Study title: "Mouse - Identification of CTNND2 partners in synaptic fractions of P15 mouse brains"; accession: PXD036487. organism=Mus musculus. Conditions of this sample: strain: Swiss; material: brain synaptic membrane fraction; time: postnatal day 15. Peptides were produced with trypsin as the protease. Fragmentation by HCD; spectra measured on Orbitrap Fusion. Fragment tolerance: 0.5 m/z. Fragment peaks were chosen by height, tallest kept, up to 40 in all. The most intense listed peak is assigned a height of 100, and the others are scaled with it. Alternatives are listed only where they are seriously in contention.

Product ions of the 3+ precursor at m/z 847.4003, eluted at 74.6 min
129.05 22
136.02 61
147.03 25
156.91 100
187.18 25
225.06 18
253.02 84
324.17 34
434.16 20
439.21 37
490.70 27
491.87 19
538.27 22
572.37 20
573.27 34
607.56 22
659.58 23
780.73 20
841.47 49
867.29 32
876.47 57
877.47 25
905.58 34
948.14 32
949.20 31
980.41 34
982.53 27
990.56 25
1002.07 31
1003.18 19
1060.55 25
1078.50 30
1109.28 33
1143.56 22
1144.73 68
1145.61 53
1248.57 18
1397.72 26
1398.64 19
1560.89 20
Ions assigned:
- 147.03: y1
- 876.47: y8
- 1060.55: y10
- 1397.72: y13
- 1560.89: y14
- 780.73: y14^2
- 1002.07: y18^2
- 1109.28: y20^2
- 1144.73: y21^2
- 253.02: b2
- 324.17: b3
- 439.21: b4
- 538.27: b5
- 867.29: b8
- 434.16: b8^2
- 980.41: b9
- 490.70: b9^2
- 1143.56: b10
- 572.37: b10^2
- 607.56: b11^2
- 659.58: b12^2
- 129.05: y1-H2O
- 225.06: a2
- 841.47: precursor-H2O^3
- 136.02: immonium Y
- 877.47: y8 M+1
- 1398.64: y13 M+1
Interpretation: DHADVSNQLYACYAIGKDVQAMK
ID confidence: 0.99
Molecular formula: C109H170N30O36S2
Monoisotopic mass: 2539.1835 Da
Error: -1.8 ppm
Intensity explained: 66%
Bonds covered: 12 of 22
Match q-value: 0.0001
Source protein: V-type proton ATPase subunit B, brain isoform (Atp6v1b2, P62814)
Position in protein: 414-436
Protein's organism: Mus musculus
Neutral mass: 2539.179 Da
Order taken from the database: D1-H2, S6-Q8, A14-I15, G16-M22